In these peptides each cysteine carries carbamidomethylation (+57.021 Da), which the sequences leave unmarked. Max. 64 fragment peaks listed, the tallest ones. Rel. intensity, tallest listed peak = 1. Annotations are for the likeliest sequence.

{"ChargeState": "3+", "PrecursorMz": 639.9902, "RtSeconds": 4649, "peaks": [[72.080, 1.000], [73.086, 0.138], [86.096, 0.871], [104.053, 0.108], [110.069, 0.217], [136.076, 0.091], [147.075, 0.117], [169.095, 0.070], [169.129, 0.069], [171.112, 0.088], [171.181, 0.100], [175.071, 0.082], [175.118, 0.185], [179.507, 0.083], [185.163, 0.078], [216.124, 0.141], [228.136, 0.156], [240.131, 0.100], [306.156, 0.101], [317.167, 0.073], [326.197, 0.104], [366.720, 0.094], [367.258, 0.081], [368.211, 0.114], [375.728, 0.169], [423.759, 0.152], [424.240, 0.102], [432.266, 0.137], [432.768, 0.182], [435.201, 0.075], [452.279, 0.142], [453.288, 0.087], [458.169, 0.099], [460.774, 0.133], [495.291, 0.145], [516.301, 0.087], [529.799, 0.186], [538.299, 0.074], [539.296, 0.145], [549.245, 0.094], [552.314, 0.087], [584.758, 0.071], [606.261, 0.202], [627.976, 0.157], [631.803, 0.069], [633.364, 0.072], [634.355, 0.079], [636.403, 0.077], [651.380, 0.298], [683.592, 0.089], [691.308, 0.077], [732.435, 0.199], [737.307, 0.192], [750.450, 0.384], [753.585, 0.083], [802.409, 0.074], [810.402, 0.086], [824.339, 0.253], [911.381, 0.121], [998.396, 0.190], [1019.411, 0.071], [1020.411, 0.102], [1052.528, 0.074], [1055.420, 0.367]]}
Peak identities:
- V immonium, 72.080
- L/I immonium, 86.096
- M immonium, 104.053
- int. SS-CO, 147.075
- int. AP, 169.095
- int. VA, 171.112
- int. SS, 175.071
- y1, 175.118
- b2, 228.136
- y2, 306.156
- y3, 435.201
- b6, 538.299
- y4, 549.245
- y11^2, 584.758
- y5, 606.261
- b7-H2O, 633.364
- b7-NH3, 634.355
- b7, 651.380
- b8-H2O, 732.435
- y6, 737.307
- b8, 750.450
- y16^2, 810.402
- y7, 824.339
- y8, 911.381
- y9, 998.396
- y10, 1055.420
Interpretation: QVAPAALVLGSSSMGNEMR
Est. probability: 0.99
PTMs: none
Elemental formula: C79H136N24O27S2
Cleavages seen: 15 of 18
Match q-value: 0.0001
Order not fixed by the main ion series: Q1-V2, P4-A6

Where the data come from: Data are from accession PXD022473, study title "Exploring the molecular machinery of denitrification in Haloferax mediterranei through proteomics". The sample was prepared from Haloferax mediterranei ATCC 33500. Recorded for this sample: strain: R-4 (ATCC 33500); material: membrane fraction (detergent micelles); genotype: wild type; treatment: anaerobic with 50 mM nitrate (denitrifying); time: 6 days anaerobic incubation; medium: 20% salt water with 0.5% yeast extract; extract: Triton X-100 solubilised membrane proteins; method: reversed-phase peptide LC, positive ESI QTOF, Auto MS/MS. Proteins were cut into peptides with trypsin. For these spectra the fragmentation method was CID.